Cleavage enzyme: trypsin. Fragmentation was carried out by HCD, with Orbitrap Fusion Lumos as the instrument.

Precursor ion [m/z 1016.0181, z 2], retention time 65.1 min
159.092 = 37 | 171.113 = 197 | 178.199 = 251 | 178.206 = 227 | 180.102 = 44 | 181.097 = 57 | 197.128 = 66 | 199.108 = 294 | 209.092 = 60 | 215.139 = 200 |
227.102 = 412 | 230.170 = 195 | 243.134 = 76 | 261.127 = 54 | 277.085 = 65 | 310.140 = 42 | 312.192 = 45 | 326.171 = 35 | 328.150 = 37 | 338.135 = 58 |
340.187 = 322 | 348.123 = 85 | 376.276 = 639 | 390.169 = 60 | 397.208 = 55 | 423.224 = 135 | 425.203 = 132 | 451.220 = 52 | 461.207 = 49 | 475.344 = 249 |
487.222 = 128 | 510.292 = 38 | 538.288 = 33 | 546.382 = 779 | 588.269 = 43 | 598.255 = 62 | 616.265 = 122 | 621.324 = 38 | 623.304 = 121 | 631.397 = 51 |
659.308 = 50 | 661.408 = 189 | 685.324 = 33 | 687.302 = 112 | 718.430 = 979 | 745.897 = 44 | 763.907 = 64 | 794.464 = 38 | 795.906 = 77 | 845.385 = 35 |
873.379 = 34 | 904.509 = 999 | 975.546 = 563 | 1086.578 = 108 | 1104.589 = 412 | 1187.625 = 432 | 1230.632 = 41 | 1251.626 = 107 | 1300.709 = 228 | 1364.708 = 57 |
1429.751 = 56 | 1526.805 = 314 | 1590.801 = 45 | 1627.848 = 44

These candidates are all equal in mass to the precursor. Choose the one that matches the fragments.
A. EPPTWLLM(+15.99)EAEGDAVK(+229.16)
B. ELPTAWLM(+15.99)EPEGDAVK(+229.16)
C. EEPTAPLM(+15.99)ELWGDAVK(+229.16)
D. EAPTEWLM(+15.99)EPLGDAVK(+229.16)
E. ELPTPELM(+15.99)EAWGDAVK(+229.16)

E, that is, ELPTPELM(+15.99)EAWGDAVK(+229.16). A count of matched b and y ions gives 7 for A, 9 for B, 6 for C, 5 for D and 15 for E.

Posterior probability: 99%
Annotated peaks:
- 376.276: y1
- 475.344: y2
- 546.382: y3
- 661.408: y4
- 718.430: y5
- 904.509: y6
- 975.546: y7
- 1104.589: y8
- 1251.626: y9
- 1364.708: y10
- 1590.801: y12
- 795.906: y12++
- 243.134: b2
- 340.187: b3
- 538.288: b5
- 1086.578: y8-H2O
- 1187.625: y9-CH4SO
- 1300.709: y10-CH4SO
- 1429.751: y11-CH4SO
- 1526.805: y12-CH4SO
- 763.907: y12-CH4SO++
- 1627.848: y13-CH4SO
- 423.224: b4-H2O
- 215.139: a2
- 312.192: a3
- 510.292: a5
- 171.113: internal AV
- 181.097: internal PT-H2O
- 199.108: internal PT
- 209.092: internal PE-H2O
- 227.102: internal PE
- 261.127: internal LM(+15.99)
- 277.085: internal M(+15.99)E
- 310.140: internal TPE-H2O
- 328.150: internal TPE
- 348.123: internal M(+15.99)EA
- 390.169: internal ELM(+15.99)
- 425.203: internal PTPE
- 461.207: internal LM(+15.99)EA
- 487.222: internal PELM(+15.99)
- 616.265: internal PELM(+15.99)E
- 685.324: internal PTPELM(+15.99)
- 687.302: internal PELM(+15.99)EA
- 159.092: Imm-W
- 230.170: tag ion